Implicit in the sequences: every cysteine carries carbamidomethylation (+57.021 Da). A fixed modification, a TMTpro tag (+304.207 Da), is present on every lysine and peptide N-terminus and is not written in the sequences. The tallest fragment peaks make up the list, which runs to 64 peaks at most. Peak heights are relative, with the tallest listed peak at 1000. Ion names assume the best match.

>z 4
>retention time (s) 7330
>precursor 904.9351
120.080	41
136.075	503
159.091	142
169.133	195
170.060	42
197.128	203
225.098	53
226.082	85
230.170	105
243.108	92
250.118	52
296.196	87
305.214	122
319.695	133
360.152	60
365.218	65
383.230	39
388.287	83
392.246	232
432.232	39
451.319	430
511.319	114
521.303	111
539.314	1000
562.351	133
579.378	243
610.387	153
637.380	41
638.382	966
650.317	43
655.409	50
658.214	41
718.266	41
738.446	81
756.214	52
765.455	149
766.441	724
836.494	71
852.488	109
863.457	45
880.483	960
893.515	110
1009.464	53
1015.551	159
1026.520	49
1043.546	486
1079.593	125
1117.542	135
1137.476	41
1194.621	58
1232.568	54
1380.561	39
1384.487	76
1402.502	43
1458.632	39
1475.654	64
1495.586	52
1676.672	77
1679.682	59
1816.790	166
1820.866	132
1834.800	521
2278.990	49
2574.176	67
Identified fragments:
  451.32 y1
  579.38 y2
  765.46 y3
  383.23 y3++
  836.49 y4
  893.52 y5
  1079.59 y6
  1194.62 y7
  1475.65 y9
  1834.80 y12
  2278.99 y16
  2574.18 y19
  392.25 b1
  539.31 b2
  638.38 b3
  766.44 b4
  880.48 b5
  1043.55 b6
  562.35 y2-NH3
  1458.63 y9-NH3
  1816.79 y12-H2O
  521.30 b2-H2O
  863.46 b5-NH3
  1026.52 b6-NH3
  511.32 a2
  610.39 a3
  738.45 a4
  852.49 a5
  1015.55 a6
  169.13 internal PV-CO
  197.13 internal PV
  243.11 internal QN
  296.20 internal PVV
  360.15 internal DPF
  756.21 internal PFDQD(+37.95)D
  120.08 F immonium
  136.08 Y immonium
  159.09 W immonium
  305.21 cleaved tag
Suggested sequence: SFVQNYPVVSIEDPFDQDDWGAWQK with a calcium ion in place of two protons (+37.947 Da); the site is not settled
P(correct): 0.90
Protein's organism: Mus musculus
Measured neutral mass: 3615.711 Da

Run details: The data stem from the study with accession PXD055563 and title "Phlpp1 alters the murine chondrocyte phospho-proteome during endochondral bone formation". This one is from Mus musculus. Conditions of this sample: material: chondrocytes; extract: total protein (unenriched); fraction: 04. Digested with trypsin. Acquisition instrument: Orbitrap Fusion Lumos.